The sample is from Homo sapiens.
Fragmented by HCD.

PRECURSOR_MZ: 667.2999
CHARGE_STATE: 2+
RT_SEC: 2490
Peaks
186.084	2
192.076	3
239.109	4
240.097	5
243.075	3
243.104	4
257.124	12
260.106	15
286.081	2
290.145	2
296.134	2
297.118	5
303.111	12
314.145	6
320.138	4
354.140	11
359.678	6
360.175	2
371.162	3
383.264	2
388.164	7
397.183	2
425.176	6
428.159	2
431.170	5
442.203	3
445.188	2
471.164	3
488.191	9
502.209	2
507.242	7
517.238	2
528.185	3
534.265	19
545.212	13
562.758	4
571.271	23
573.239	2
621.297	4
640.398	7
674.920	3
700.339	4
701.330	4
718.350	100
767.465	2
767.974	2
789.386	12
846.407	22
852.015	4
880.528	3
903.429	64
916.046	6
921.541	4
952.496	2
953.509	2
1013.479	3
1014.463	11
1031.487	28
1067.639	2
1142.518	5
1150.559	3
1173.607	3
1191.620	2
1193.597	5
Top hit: (carb)-MQQGGAPSPFDR (confidence 99%)
Modifications: carbamylation on the N-terminus
Formula: C55H84N18O19S
Precursor error: -2.1 ppm
Matched intensity: 72%
Bonds covered: 8 of 11
Protein match: ATP-dependent 6-phosphofructokinase, platelet type (PFKP, Q01813)
Location: 672-683
Protein's organism: Homo sapiens
Neutral mass: 1332.585 Da
Labelled peaks:
257.12: int. QQ
286.08: b2-NH3
290.15: y2
303.11: b2
314.15: int. QQG
359.68: y6 2+
431.17: b3
471.16: b4-NH3
488.19: b4
507.24: y10-H2O 2+
517.24: y4-NH3
528.19: b5-NH3
534.27: y4
545.21: b5
571.27: y11-H2O 2+
621.30: y5
700.34: y6-H2O
701.33: y6-NH3
718.35: y6
789.39: y7
846.41: y8
903.43: y9
1013.48: y10-H2O
1014.46: y10-NH3
1031.49: y10
1142.52: y11-NH3